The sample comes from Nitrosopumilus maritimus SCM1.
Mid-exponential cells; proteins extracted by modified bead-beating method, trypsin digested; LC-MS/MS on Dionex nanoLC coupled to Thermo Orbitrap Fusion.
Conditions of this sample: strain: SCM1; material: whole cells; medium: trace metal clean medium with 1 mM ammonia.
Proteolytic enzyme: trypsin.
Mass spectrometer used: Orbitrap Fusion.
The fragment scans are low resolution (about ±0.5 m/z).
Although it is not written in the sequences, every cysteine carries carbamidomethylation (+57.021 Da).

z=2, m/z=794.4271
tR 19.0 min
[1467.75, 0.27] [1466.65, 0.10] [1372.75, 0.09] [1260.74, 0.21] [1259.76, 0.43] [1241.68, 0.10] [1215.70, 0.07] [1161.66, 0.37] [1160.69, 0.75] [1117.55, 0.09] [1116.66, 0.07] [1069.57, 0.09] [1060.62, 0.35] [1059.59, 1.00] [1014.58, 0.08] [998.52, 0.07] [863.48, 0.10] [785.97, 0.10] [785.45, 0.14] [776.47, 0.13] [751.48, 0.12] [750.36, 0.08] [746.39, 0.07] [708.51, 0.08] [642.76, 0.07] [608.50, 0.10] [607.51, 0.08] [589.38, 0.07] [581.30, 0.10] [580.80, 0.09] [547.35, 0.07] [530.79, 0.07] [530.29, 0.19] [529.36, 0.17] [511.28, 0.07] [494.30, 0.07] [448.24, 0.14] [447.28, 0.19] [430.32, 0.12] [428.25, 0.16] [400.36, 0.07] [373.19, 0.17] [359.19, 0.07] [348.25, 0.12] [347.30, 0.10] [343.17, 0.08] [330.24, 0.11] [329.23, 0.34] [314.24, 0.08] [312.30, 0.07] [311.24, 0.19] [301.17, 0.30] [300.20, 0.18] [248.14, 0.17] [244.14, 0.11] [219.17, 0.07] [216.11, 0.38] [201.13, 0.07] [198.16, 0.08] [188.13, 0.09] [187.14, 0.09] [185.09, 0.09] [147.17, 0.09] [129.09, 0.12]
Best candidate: NTLVTPVLEECGKK, probability 99%
Precursor error: +3.7 ppm
Explained intensity: 63%
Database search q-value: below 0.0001
Protein's organism: Nitrosopumilus maritimus
Fragment matches: {"147.17": "y1", "750.36": "y6", "863.48": "y7", "1059.59": "y9", "530.29": "y9^2+", "1160.69": "y10", "581.30": "y10^2+", "1259.76": "y11", "1372.75": "y12", "216.11": "b2", "329.23": "b3", "428.25": "b4", "529.36": "b5", "129.09": "y1-H2O", "314.24": "y3-H2O", "1241.68": "y11-H2O", "198.16": "b2-H2O", "311.24": "b3-H2O", "511.28": "b5-H2O", "608.50": "b6-H2O", "708.51": "b7-NH3", "188.13": "a2", "301.17": "a3", "400.36": "a4", "785.45": "parent-H2O^2+", "1060.62": "y9 isotope", "1161.66": "y10 isotope", "1260.74": "y11 isotope"}